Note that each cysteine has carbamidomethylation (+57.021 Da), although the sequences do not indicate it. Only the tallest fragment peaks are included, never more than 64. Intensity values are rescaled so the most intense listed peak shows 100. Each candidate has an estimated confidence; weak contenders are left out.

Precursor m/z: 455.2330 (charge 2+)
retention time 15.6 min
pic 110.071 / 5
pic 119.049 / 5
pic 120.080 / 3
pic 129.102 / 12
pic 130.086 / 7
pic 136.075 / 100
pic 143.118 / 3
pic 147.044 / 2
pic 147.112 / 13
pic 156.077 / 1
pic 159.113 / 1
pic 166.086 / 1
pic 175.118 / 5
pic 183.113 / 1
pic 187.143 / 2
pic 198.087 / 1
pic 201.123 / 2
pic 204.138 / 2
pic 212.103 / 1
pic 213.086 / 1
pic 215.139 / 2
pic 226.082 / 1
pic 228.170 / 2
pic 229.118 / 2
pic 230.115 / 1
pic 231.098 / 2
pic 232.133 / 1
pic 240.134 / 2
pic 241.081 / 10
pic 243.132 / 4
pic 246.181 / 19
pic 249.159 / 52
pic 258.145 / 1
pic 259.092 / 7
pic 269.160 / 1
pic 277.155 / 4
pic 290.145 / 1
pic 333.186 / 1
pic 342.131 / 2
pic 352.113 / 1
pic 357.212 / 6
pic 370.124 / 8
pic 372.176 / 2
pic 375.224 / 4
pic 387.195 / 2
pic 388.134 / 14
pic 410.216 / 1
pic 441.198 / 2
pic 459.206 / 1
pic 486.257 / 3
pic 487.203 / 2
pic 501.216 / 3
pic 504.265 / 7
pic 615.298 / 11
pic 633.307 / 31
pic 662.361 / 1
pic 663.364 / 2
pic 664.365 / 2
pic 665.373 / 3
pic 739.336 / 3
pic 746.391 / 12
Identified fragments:
y1	147.112
y2	246.181
y3	375.224
y4	504.265
y5	633.307
y6	746.391
b2	277.155
y1-H2O	129.102
y1-NH3	130.086
y2-H2O	228.170
y3-H2O	357.212
y4-H2O	486.257
y5-H2O	615.298
a2	249.159
internal EV-CO	201.123
internal IE-CO	215.139
internal EV	229.118
internal EE-CO	231.098
internal EE-H2O	241.081
internal IE	243.132
internal EE	259.092
internal EEE-H2O	370.124
internal IEE	372.176
internal EEE	388.134
internal EEEV	487.203
internal IEEE	501.216
imm. Y	136.075
Plausible peptides: {"YIEEEVK": "98%"}
Modifications: none
Elemental formula: C41H64N8O15
Calculated mass: 908.4491 Da
Mass error: +2.6 ppm
Explained intensity: 84%
Specificity: one end was not made by the enzyme
Residues the ladder does not order: none

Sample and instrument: The peptides come from proteins digested with trypsin. For these measurements the instrument was Q Exactive and fragmentation was done by HCD.